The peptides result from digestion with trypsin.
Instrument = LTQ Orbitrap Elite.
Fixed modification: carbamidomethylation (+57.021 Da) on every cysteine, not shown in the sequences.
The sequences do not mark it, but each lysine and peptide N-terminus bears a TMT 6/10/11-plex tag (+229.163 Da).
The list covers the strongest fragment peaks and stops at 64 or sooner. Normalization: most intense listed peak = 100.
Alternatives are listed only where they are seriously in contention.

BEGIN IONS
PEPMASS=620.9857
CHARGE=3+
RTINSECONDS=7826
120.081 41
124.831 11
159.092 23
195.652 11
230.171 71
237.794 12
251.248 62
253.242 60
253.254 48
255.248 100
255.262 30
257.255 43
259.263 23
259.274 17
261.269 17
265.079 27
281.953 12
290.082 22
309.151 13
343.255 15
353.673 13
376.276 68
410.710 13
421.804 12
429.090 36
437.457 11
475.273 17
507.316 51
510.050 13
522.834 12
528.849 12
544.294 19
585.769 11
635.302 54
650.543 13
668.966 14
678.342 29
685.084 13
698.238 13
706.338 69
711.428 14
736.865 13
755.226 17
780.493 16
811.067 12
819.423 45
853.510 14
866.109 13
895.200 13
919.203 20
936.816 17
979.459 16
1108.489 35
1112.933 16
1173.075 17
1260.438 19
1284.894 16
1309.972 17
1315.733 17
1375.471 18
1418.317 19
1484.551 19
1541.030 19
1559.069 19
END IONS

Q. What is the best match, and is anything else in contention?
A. {"SGTCAICEFVMK": 0.99}

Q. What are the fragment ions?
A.
120.08  immonium F
230.17  tag ion
376.28  y1
475.27  b3
507.32  y2
635.30  b4
678.34  a5
706.34  b5
819.42  b6
979.46  b7
1108.49  b8